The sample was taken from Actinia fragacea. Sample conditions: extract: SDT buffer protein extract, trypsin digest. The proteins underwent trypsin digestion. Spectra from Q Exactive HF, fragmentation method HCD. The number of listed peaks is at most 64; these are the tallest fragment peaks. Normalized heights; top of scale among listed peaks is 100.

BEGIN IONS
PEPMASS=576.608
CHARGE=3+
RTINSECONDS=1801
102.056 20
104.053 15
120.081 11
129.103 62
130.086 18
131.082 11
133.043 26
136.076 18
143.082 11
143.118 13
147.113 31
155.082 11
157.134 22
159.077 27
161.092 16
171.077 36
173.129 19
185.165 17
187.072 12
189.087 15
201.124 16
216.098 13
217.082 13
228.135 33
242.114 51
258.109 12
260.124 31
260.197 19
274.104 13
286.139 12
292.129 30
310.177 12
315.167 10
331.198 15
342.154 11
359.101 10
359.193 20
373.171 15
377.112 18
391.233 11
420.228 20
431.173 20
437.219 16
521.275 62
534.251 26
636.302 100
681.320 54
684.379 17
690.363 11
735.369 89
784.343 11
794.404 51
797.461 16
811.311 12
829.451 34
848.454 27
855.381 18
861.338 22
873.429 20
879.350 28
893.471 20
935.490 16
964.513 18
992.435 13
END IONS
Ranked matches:
1. TGEKDC[Carbamidomethyl]TSLVDTC[Carbamidomethyl]LK as its M+1 isotope | 0.90
Mods: carbamidomethylation on C6 and carbamidomethylation on C13
Elemental formula: C69H119N19O28S2
Calculated mass: 1725.7913 Da
Intensity explained: 46%
Bond coverage: 9 of 14
Neutral mass: 1726.802 Da (M+1 peak)
Order not shown by the fragments: T1-G2, E3-T7
Ion assignments:
102.056 E immonium
129.103 y1-18
130.086 y1-17
131.082 a2
133.043 C(cam) immonium
147.113 y1
159.077 b2
260.124 a3
260.197 y2
315.167 internal GEK
359.101 internal DC[Carbamidomethyl]T-18
373.171 internal EKD
377.112 internal DC[Carbamidomethyl]T
420.228 y3
431.173 b8-18^2
521.275 y4
636.302 y5
735.369 y6
848.454 y7
861.338 b8-18
879.350 b8
935.490 y8
992.435 b9